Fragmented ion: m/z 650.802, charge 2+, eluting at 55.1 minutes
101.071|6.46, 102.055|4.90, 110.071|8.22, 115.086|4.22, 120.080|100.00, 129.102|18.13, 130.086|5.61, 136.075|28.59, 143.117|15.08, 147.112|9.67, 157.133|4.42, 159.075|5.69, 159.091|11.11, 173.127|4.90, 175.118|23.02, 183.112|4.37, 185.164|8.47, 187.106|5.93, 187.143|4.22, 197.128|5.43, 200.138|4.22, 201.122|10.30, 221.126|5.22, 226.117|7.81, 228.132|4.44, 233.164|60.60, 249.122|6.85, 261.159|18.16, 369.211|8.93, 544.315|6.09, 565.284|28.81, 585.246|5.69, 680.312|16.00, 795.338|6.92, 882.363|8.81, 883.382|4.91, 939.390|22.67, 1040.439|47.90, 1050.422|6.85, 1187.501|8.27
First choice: IFTGSDDGFWR
Estimated probability: 0.99
Modified residues: none; Molecular formula: C60H81N15O18; Explained intensity: 66%; Backbone bonds with an ion: 8 of 10; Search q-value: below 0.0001; Protein's organism: Phaeodactylum tricornutum
Fragment assignments: 120.080 immonium F, 159.075 TG internal, 159.091 immonium W, 175.118 y1, 221.126 FT-CO internal, 233.164 a2, 249.122 FT internal, 261.159 b2, 565.284 y4, 585.246 y10-H2O++, 680.312 y5, 795.338 y6, 882.363 y7, 939.390 y8, 1040.439 y9, 1187.501 y10

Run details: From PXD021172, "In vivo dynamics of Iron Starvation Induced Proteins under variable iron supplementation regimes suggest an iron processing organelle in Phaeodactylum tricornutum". Origin (species): Phaeodactylum tricornutum. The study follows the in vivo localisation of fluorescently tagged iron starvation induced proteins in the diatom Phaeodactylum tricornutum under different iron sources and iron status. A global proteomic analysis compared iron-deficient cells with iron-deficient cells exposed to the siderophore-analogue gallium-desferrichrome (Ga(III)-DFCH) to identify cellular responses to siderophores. Sample details: material: cells. The proteins underwent trypsin digestion. The mass spectrometer used for acquisition was Q Exactive Plus.